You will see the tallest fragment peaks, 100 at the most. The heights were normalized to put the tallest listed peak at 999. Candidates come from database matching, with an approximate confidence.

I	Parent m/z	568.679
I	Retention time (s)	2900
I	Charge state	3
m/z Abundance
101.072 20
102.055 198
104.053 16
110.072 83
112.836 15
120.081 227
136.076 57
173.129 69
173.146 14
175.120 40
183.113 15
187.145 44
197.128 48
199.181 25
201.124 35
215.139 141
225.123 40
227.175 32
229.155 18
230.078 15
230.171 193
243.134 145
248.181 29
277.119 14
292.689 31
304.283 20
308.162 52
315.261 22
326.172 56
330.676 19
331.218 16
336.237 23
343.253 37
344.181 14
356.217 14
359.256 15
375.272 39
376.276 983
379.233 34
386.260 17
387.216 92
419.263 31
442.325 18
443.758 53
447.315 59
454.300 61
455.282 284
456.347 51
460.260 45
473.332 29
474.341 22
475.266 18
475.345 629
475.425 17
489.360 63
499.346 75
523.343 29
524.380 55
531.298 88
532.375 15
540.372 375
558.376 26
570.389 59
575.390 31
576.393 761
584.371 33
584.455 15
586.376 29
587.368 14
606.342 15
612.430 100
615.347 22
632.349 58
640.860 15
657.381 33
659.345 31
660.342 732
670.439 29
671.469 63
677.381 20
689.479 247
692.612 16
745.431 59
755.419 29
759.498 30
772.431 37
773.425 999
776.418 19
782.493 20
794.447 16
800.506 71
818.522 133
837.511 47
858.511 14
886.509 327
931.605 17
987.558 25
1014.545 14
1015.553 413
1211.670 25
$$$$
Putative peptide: [TMT6plex]-TEAELLELTVK[TMT6plex] (99%)
Modifications: a TMT 6/10/11-plex tag on the N-terminus and a TMT 6/10/11-plex tag on K11 | Formula: C71[13C]8H136N14[15N]2O24 | Theoretical neutral mass: 1703.0122 Da | Explained intensity: 71% | Precursor neutral mass: 1703.015 Da
Assignments:
- 102.06: imm E
- 173.13: internal-TV-28
- 183.11: internal-TV-18
- 187.15: internal-LT-28
- 197.13: internal-LT-18
- 199.18: internal-LL-28
- 201.12: internal-TV
- 215.14: internal-LT
- 225.12: internal-EL-18
- 227.18: internal-LL
- 230.17: tag ion
- 243.13: internal-EL
- 326.17: internal-ELT-18
- 331.22: b1
- 336.24: y4-18^2
- 344.18: internal-ELT
- 356.22: internal-ELL
- 376.28: y1
- 460.26: b2
- 475.35: y2
- 531.30: b3
- 558.38: y3-18
- 576.39: y3
- 587.37: y8^2
- 632.35: a4
- 660.34: b4
- 671.47: y4-18
- 689.48: y4
- 745.43: a5
- 755.42: b5-18
- 773.43: b5
- 800.51: y5-18
- 818.52: y5
- 858.51: a6
- 886.51: b6
- 931.61: y6
- 987.56: a7
- 1015.55: b7
- 1211.67: b9-18

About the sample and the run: Sample organism: Rattus norvegicus. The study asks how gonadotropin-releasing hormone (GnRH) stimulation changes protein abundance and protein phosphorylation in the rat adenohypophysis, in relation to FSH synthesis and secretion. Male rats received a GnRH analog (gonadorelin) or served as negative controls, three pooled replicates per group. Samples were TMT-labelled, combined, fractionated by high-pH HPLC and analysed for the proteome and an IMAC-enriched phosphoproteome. Experimental condition: material: adenohypophysis; multiplexed conditions: negative control and GnRH (gonadorelin) treated. Protease for the digest: trypsin. Acquisition details: instrument Q Exactive HF, fragmentation HCD.